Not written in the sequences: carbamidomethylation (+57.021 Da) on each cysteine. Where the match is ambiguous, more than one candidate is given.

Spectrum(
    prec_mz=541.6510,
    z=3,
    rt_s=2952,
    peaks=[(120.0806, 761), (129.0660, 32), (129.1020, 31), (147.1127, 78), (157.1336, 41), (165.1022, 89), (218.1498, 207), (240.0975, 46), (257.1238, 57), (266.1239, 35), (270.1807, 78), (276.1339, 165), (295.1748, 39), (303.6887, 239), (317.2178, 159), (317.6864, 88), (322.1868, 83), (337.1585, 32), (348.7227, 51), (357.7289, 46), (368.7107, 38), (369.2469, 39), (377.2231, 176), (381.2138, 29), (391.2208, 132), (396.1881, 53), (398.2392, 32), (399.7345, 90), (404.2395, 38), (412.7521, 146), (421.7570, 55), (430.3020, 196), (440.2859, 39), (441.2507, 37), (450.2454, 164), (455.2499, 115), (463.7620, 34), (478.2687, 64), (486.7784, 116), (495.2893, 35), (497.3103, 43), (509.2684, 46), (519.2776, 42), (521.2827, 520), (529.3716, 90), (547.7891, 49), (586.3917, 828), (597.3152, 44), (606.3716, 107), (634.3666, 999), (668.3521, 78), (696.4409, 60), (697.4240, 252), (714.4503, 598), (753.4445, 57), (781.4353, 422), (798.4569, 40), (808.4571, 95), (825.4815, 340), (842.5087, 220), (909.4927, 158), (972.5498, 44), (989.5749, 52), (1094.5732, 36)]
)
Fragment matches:
120.0806 → imm(F)
129.1020 → y1-H2O
147.1127 → y1
157.1336 → a2
218.1498 → y2
257.1238 → internal QQ
266.1239 → internal HQ
270.1807 → internal GVL
276.1339 → internal FQ
317.2178 → y3
317.6864 → b6(2+)
322.1868 → b3
337.1585 → internal HQA
357.7289 → y7(2+)
369.2469 → internal GVLV
391.2208 → b7(2+)
398.2392 → internal QGVL
421.7570 → y8(2+)
430.3020 → y4
450.2454 → b4
455.2499 → b8(2+)
486.7784 → y9-NH3(2+)
495.2893 → y9(2+)
519.2776 → b9(2+)
521.2827 → b5
529.3716 → y5
547.7891 → b10(2+)
586.3917 → y6
606.3716 → a6
634.3666 → b6
697.4240 → y7-NH3
714.4503 → y7
753.4445 → a7
781.4353 → b7
825.4815 → y8-NH3
842.5087 → y8
909.4927 → b8
972.5498 → y9-NH3
989.5749 → y9
1094.5732 → b10
Suggested sequence: AIHQALFQQGVLVAK [0.99]
Modified residues: none
Theoretical neutral mass: 1621.9304 Da
Intensity explained: 82%
Bonds covered: 12 of 14
Species: Schizosaccharomyces pombe
Residues the ladder does not order: A1-H3

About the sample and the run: Biological source: Schizosaccharomyces pombe. Sample conditions: strain: h- cwf28-TAP::KanMX4; genotype: Cwf28 C-terminally TAP-tagged; material: tandem affinity purification eluate from cells; treatment: bait: Cwf28-TAP; medium: YE + 5S, 32 °C; extract: tandem affinity purification, tryptic digest. Protease for the digest: trypsin. Recorded with HCD fragmentation (instrument: LTQ Orbitrap Elite).